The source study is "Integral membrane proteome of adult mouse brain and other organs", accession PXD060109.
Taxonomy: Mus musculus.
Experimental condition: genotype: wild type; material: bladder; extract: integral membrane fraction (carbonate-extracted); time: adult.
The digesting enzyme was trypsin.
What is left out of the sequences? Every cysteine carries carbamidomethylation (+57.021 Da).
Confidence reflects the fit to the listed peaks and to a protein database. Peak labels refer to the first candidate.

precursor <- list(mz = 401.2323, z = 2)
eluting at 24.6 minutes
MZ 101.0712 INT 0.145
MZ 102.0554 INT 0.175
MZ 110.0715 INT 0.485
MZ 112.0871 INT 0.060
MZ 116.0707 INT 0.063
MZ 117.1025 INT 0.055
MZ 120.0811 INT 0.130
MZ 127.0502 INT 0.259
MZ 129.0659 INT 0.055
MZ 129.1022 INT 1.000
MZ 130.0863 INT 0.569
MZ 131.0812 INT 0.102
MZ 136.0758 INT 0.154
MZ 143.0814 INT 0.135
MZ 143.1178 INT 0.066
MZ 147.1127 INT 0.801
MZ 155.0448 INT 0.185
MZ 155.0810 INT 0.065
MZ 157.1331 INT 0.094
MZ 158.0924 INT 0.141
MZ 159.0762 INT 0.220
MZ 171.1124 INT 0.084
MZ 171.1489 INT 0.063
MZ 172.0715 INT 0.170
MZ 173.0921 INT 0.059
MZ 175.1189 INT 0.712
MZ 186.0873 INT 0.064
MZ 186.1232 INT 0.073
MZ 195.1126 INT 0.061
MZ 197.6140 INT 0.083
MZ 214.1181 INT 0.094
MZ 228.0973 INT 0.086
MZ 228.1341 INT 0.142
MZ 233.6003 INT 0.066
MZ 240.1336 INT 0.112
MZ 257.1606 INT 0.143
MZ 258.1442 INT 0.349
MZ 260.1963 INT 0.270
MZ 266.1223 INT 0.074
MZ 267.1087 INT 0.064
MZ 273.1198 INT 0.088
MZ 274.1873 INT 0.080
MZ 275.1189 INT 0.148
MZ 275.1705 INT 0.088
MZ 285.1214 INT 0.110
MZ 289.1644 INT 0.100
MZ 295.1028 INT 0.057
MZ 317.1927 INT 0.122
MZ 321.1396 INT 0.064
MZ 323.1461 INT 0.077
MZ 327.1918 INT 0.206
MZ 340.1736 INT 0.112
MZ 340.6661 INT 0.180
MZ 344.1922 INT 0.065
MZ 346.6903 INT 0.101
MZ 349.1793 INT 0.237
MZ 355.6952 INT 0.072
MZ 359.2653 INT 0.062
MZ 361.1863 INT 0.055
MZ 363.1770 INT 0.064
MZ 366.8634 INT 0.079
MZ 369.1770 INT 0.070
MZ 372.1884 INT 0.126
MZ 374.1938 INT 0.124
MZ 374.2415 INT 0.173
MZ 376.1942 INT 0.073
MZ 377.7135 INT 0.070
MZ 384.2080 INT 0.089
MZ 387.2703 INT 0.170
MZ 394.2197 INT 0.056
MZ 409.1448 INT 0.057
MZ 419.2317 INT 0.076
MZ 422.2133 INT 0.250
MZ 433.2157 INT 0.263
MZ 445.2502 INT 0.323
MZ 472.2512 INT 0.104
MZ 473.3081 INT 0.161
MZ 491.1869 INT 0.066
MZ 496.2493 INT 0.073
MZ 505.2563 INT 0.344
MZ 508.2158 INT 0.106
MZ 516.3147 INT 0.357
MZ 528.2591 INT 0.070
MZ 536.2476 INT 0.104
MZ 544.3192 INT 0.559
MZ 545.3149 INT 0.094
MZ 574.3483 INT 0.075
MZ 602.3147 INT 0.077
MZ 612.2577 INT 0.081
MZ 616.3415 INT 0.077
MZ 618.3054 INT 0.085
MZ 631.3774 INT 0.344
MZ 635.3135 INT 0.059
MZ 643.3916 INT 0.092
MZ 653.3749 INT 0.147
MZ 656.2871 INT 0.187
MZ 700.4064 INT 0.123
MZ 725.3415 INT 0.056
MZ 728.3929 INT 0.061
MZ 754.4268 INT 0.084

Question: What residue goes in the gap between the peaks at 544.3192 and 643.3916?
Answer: Here the gap is 99.0724, a match for valine (V) with its residue mass of 99.0684.

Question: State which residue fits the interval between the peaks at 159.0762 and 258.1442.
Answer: It works out to 99.0680, which fits valine (V) (residue mass 99.0684).

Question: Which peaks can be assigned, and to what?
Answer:
imm Q 101.0712
imm R-NH3 112.0871
a2 131.0812
y1-NH3 158.0924
b2 159.0762
y1 175.1189
b3-H2O 240.1336
b3 258.1442
y3 317.1927
y4 445.2502
y5 544.3192
y6 643.3916
y7 700.4064

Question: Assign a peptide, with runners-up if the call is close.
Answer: TGVVQAAR
Probability: 0.99